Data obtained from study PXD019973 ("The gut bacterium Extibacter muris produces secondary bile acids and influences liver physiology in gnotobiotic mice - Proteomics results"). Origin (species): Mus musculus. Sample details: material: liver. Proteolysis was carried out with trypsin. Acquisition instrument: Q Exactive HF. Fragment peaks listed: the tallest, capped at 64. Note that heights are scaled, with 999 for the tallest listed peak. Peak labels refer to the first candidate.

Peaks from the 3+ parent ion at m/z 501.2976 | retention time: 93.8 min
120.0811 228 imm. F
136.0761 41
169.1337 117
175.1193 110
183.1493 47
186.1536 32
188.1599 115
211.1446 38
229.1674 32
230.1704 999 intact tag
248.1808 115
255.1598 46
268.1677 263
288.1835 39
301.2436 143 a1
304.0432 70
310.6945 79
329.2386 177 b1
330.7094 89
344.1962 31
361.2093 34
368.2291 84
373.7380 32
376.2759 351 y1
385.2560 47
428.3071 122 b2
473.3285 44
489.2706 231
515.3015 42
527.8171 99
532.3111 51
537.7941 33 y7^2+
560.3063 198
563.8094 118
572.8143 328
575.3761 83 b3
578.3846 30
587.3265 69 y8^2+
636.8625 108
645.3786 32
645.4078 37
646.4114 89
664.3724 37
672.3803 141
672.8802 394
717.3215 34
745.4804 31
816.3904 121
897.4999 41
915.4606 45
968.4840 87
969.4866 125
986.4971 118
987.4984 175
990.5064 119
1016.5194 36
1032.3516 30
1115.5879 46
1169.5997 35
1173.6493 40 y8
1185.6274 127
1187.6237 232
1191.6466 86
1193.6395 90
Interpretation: [TMT6plex]-VVFIFGPDK[TMT6plex] + a sodium ion in place of a proton (+21.982 Da) (site open)
Match confidence: highly likely
Source protein: Peroxiredoxin-6 (Prdx6, O08709)
Position in protein: 133-141
Organism: Mus musculus
Neutral mass: 1500.871 Da